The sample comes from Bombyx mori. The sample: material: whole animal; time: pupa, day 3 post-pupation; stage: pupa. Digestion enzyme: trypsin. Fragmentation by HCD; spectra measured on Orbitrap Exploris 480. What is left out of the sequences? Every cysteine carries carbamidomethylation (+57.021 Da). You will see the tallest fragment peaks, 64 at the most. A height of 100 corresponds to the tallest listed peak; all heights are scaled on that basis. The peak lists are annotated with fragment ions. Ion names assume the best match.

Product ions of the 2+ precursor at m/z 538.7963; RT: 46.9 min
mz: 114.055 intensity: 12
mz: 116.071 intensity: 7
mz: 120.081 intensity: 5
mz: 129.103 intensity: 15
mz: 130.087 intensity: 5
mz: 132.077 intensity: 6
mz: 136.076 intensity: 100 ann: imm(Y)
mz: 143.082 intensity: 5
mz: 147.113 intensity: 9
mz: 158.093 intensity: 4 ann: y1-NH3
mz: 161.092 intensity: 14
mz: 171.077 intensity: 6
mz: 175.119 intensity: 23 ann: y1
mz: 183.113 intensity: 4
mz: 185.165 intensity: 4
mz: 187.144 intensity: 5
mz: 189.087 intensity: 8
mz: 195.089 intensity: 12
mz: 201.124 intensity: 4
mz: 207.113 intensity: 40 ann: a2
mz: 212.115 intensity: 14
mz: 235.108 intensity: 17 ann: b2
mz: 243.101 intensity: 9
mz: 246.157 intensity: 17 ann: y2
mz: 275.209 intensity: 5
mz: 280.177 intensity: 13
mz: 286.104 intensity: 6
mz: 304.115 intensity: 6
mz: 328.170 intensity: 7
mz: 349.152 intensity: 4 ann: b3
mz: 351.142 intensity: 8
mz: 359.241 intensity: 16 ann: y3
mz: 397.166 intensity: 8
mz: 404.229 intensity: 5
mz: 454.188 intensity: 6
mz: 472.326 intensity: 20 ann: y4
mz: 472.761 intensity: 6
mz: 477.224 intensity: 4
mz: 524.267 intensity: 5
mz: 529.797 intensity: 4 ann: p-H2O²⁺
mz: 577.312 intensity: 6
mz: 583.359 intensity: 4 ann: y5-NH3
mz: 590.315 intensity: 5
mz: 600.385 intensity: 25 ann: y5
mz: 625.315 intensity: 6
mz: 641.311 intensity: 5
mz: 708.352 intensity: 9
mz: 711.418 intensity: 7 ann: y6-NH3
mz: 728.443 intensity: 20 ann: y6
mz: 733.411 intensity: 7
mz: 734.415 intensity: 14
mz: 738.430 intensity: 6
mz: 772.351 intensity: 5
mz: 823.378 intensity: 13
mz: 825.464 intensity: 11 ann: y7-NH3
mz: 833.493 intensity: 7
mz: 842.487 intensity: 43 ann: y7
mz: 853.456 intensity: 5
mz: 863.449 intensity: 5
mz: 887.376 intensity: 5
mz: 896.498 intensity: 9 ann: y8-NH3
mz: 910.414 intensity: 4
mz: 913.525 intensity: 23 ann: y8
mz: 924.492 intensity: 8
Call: YANQQLLAR
Assignment confidence: confident
Modifications: none
Calculated monoisotopic mass: 1075.5774 Da
Mass error: +0.6 ppm
Matched intensity: 54%
Backbone bonds with an ion: 8 of 8
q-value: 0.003
Precursor neutral mass: 1075.578 Da
Order not fixed by the main ion series: none